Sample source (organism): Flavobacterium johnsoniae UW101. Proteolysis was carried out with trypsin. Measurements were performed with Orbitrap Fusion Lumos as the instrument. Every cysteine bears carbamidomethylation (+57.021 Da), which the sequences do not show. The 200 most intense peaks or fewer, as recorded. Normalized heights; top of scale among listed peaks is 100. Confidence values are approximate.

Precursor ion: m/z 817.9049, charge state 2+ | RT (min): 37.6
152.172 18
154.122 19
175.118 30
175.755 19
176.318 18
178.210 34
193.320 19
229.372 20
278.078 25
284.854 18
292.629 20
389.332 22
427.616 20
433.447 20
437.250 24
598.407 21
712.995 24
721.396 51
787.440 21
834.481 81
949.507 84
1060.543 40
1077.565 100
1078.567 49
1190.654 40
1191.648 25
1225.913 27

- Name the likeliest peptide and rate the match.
    SNNELQDLANVYVR (high, 99%)

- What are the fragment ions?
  {"1077.565": "y9+", "949.507": "y8+", "834.481": "y7+", "721.396": "y6+", "1078.567": "y9+ 13C", "1190.654": "y10+", "1060.543": "y9-NH3+", "175.118": "y1+", "1191.648": "y10+ 13C", "437.250": "y3+"}